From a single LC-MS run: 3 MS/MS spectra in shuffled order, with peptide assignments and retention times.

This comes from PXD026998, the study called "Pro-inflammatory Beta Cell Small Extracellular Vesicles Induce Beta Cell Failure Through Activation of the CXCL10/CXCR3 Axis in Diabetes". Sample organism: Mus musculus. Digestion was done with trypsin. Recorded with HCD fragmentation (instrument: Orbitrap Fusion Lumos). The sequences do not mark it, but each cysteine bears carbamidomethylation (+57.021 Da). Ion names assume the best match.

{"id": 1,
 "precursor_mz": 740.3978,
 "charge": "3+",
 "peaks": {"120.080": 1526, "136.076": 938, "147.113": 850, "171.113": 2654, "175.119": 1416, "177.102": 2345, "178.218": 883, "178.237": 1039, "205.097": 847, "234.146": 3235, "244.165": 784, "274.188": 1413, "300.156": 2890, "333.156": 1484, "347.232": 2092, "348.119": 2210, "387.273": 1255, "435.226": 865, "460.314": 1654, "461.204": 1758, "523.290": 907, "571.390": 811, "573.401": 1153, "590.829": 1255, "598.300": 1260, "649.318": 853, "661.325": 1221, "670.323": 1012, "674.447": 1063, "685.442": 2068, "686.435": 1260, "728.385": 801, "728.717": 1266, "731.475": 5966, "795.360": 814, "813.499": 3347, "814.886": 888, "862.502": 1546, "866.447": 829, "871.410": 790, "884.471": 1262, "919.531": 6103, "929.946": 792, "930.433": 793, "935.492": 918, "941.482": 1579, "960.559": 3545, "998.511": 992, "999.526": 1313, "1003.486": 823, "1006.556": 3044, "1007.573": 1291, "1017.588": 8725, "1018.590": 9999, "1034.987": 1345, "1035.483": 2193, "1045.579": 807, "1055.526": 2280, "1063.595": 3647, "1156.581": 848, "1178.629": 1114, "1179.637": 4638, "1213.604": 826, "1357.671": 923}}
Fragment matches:
y1	147.113
y2	234.146
y3	347.232
y4	460.314
y5	573.401
y6	674.447
y7	731.475
y8	862.502
y9	919.531
y10	1006.556
y11	1063.595
b2	205.097
b3	333.156
b8	884.471
b9	941.482
b10	998.511
b11	1055.526
b12	1156.581
b13	1213.604
b15	1357.671
y11-H2O	1045.579
y11-H2O++	523.290
y20-NH3++	935.492
y21-NH3++	999.526
b8-H2O	866.447
b13-H2O++	598.300
b15-H2O++	670.323
b18-H2O++	814.886
b19-H2O++	871.410
a2	177.102
internal-LG	171.113
imm(F)	120.080
Proposed peptide: GFQLTHSLGGGTGSGMGTLLISK
Conf.: good
tR = 77.4 min

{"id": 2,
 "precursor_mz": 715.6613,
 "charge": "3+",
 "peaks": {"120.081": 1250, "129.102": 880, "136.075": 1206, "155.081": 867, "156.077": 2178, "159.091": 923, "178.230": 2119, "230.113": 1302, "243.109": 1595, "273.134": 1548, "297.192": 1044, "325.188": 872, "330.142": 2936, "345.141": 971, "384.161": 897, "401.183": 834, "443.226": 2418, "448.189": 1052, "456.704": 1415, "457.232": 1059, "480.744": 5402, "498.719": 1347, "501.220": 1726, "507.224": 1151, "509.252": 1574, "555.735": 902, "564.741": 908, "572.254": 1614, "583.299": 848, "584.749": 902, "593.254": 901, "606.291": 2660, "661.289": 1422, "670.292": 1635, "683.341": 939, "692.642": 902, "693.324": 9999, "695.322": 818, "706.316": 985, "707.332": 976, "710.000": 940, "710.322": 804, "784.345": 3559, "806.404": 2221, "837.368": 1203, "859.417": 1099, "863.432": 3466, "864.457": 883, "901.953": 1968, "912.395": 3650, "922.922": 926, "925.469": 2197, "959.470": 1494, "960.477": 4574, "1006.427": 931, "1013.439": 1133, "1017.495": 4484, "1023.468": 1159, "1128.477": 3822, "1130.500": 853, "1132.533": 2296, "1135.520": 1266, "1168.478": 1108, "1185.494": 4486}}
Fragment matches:
y1	156.077
y2	243.109
y3	330.142
y4	443.226
y5	606.291
y6	693.324
y7	806.404
y8	863.432
y9	960.477
y9++	480.744
y10	1017.495
y10++	509.252
y11	1132.533
y17++	922.922
b3	457.232
b4	572.254
b6	784.345
b7	912.395
b7++	456.704
b8	1013.439
b8++	507.224
b9	1128.477
b9++	564.741
b10	1185.494
b10++	593.254
b12++	670.292
b6-NH3++	384.161
b7-NH3++	448.189
b8-NH3++	498.719
b9-H2O++	555.735
b10-NH3	1168.478
b12-H2O++	661.289
a2	273.134
internal-GP	155.081
internal-QT	230.113
internal-GPGL	325.188
internal-DQT	345.141
imm(Y)	136.075
imm(W)	159.091
Proposed peptide: NWRDPDQTDGPGLSYLSSH
Conf.: firm
tR = 61.8 min

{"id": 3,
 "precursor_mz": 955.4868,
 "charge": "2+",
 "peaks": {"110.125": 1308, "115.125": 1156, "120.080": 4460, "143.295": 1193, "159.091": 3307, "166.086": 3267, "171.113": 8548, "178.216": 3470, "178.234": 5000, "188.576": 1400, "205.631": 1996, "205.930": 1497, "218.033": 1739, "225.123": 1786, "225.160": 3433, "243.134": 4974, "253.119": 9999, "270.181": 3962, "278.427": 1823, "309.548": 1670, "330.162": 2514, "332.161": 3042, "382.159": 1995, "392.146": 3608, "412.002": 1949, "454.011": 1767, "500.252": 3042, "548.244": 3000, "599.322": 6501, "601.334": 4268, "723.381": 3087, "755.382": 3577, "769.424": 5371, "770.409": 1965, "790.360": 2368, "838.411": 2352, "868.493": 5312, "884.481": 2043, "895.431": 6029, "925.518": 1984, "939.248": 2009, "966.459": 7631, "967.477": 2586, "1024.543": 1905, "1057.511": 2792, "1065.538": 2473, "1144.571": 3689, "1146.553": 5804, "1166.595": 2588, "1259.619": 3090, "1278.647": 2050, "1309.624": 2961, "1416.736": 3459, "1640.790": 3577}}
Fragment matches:
y1	166.086
y2	253.119
y3	382.159
y12	1309.624
y15	1640.790
b2	171.113
b3	270.181
b6	601.334
b8	769.424
b9	868.493
b10	925.518
internal-PFS	332.161
internal-DFE	392.146
internal-PFSPA	500.252
internal-PFSPAV	599.322
imm(F)	120.080
Proposed peptide: VAVPFSPAVGVDFELESF
Conf.: firm
tR = 98.9 min